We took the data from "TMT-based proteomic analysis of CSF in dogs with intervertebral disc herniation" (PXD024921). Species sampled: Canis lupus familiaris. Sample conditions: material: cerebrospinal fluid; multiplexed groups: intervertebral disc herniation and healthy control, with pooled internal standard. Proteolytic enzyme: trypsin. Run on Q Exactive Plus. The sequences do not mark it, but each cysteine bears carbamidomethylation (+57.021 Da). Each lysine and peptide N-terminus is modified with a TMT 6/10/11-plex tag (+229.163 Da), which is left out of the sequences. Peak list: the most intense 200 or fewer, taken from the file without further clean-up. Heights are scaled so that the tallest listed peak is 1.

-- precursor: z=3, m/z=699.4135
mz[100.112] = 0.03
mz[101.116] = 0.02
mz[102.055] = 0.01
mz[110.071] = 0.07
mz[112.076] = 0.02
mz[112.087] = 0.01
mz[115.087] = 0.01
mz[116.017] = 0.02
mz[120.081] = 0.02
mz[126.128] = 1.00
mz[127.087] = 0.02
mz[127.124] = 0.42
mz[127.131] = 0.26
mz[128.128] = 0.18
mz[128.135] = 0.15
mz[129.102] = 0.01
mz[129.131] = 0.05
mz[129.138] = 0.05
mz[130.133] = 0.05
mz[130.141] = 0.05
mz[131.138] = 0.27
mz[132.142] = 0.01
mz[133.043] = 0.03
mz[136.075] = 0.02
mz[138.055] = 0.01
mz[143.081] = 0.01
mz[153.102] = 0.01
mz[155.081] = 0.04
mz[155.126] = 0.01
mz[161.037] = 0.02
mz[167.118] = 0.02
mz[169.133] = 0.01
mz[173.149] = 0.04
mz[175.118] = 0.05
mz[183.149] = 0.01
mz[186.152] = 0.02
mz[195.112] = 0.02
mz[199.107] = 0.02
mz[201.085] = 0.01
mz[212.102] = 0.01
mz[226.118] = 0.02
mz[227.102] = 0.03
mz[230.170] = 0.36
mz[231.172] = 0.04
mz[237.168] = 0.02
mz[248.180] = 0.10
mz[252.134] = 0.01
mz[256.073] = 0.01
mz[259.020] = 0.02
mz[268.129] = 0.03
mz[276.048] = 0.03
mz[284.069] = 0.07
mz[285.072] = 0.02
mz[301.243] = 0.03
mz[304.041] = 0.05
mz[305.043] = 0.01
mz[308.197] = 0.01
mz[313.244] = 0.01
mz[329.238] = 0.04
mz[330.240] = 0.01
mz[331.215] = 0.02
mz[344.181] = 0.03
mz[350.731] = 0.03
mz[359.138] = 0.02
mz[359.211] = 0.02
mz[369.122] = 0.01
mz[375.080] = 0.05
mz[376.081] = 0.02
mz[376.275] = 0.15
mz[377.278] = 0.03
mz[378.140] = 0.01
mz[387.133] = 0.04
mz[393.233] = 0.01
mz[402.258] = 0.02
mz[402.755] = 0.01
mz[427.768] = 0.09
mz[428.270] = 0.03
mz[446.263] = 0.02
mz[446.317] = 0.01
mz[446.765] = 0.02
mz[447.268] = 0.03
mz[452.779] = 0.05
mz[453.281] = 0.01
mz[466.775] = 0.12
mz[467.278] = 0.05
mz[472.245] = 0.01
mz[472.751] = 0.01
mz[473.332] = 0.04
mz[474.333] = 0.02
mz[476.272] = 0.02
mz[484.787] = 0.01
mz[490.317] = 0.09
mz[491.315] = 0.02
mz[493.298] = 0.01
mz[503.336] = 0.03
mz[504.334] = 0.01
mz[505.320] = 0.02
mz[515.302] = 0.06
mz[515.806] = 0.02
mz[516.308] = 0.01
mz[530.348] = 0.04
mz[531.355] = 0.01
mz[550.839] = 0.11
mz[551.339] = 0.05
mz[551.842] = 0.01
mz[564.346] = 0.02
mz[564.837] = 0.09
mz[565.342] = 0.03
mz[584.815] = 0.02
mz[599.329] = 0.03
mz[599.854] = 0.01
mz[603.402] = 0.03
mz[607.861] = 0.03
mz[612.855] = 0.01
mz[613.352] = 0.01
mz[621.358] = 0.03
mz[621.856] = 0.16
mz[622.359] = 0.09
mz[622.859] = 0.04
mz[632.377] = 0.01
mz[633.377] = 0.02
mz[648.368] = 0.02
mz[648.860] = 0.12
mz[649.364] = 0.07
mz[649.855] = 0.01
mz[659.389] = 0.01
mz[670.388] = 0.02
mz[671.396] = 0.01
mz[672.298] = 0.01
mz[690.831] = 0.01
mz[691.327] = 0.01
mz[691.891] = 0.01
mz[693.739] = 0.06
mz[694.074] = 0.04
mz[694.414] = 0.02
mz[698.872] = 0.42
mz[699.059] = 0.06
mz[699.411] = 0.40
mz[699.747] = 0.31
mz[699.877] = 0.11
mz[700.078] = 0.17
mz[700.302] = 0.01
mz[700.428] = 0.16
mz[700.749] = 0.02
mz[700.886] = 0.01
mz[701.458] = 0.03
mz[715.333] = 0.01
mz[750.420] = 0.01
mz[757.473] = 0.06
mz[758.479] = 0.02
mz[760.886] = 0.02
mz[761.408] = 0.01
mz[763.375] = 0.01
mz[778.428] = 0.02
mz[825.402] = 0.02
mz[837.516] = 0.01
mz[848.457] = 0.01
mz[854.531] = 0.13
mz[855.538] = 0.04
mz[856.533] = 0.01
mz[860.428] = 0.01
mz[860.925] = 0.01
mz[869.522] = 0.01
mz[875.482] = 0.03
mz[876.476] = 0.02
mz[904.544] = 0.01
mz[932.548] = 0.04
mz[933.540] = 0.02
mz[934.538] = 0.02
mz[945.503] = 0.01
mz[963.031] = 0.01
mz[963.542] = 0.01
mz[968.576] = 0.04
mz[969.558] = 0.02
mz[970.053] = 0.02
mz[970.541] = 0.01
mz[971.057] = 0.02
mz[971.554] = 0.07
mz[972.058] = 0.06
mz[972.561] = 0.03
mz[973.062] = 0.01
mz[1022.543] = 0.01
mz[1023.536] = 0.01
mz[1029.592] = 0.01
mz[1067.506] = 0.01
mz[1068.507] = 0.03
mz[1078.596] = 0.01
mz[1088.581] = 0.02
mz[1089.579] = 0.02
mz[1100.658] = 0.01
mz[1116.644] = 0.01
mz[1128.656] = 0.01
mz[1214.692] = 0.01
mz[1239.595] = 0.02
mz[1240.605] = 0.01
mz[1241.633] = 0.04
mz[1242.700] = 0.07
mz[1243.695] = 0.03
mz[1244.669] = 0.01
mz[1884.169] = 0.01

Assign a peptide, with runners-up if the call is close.
ESKEPVNPGPLNK
Reliability: confident, 99%

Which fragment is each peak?
- immonium E, 102.055
- reporter ion, 126.128
- reporter ion, 127.124
- reporter ion, 127.131
- reporter ion, 128.128
- reporter ion, 128.135
- reporter ion, 129.131
- reporter ion, 129.138
- reporter ion, 130.133
- reporter ion, 130.141
- reporter ion, 131.138
- reporter ion isotope, 132.142
- tag ion, 230.170
- tag ion isotope, 231.172
- int. PGP, 252.134
- a1, 331.215
- y4++, 350.731
- b1, 359.211
- y1, 376.275
- y1 isotope, 377.278
- b3++, 402.258
- y6++, 427.768
- y6++ isotope, 428.270
- b4++, 466.775
- b4++ isotope, 467.278
- y7-NH3++, 476.272
- y7++, 484.787
- y2, 490.317
- b5++, 515.302
- b5++ isotope, 515.806
- b5++ 2nd isotope, 516.308
- b6++, 564.837
- b6++ isotope, 565.342
- y3, 603.402
- b7-H2O++, 612.855
- b7-NH3++, 613.352
- b7++, 621.856
- b7++ isotope, 622.359
- b7++ 2nd isotope, 622.859
- b8++, 670.388
- int. SKEP, 671.396
- precursor-NH3+++, 693.739
- precursor-NH3+++ isotope, 694.074
- precursor-NH3+++ 2nd isotope, 694.414
- precursor+++, 699.411
- precursor+++ isotope, 699.747
- precursor+++ 2nd isotope, 700.078
- y5, 757.473
- y5 isotope, 758.479
- y6-NH3, 837.516
- y6, 854.531
- y6 isotope, 855.538
- y12++, 869.522
- a4, 904.544
- b4, 932.548
- y7, 968.576
- b5, 1029.592
- b6, 1128.656
- b7, 1242.700
- b7 isotope, 1243.695

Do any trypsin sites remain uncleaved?
Number missed: 1, directly after K3.

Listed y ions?
y1, y2, y3, y4, y5, y6, y7 and y12.

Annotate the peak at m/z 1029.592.
The ion observed at m/z 1029.592 is b5. It represents the first 5 residues (ESKEP), charge 1+.